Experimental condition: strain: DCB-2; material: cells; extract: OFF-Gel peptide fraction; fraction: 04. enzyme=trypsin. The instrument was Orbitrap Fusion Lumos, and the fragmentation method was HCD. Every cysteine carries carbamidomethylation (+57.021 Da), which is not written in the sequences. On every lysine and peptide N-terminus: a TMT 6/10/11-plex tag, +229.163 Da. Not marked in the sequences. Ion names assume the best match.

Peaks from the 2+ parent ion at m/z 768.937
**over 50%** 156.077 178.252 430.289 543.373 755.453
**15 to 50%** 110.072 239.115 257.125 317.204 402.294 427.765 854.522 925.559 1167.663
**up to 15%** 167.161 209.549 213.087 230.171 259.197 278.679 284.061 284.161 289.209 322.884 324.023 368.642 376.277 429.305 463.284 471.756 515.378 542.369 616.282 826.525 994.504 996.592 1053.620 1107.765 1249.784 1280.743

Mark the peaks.
y1	156.077
y2	257.125
y10	994.504
b1	317.204
b2	430.289
b3	543.373
b5	755.453
b6	854.522
b7	925.559
b8	996.592
b9	1053.620
b10	1167.663
b11	1280.743
y2-H2O	239.115
a1	289.209
a2	402.294
a3	515.378
a6	826.525
PD internal	213.087
immonium H	110.072
intact tag	230.171

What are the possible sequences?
{"SILPDVAAGNLTH": "99%"}

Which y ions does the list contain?
y1, y2 and y10.

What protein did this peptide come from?
Flagellar hook-length control protein (Dhaf_4126, B8FTP3), residues 369 to 381.

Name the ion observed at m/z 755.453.
m/z 755.453 is b5: the first 5 residues (SILPD), charge 1+.